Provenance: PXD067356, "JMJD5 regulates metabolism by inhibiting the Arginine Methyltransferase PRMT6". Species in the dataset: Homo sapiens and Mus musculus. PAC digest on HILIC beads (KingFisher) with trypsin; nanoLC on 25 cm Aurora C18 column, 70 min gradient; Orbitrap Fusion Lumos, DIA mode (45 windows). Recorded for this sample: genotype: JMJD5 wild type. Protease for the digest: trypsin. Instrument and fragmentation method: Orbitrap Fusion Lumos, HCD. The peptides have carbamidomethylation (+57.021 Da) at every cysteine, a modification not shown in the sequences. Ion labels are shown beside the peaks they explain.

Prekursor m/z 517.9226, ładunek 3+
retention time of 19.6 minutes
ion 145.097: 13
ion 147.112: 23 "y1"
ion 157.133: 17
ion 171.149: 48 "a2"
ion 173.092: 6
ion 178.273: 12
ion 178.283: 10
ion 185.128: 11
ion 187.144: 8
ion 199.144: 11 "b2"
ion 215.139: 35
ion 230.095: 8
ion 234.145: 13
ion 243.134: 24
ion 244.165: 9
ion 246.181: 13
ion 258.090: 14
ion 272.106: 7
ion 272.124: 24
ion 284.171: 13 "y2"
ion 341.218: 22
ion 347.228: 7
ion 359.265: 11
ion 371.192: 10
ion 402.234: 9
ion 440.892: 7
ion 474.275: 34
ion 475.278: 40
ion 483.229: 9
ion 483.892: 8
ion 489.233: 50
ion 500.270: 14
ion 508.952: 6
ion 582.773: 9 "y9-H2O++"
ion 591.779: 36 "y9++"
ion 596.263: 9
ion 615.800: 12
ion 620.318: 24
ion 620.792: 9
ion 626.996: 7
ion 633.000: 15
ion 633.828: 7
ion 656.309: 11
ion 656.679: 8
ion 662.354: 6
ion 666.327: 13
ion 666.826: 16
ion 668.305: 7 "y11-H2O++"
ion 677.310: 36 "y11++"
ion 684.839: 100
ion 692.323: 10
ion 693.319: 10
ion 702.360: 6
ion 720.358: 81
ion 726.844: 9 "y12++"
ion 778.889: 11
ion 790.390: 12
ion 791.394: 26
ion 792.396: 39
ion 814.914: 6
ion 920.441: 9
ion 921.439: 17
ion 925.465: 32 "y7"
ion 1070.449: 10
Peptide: VVGNPCPICRDHK, 0.99
Mods: only the fixed ones; Chemical formula: C64H106N22O19S2; Theoretical neutral mass: 1550.7446 Da; Share of listed intensity explained: 19%; Bonds covered: 6 of 12; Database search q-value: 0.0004; From protein: Small ribosomal subunit protein mS40 (MRPS18B, Q9Y676); Position in protein: 100-112; Species: Homo sapiens; Neutral mass: 1550.746 Da; Order not shown by the fragments: G3-N4, P5-C6, P7-D11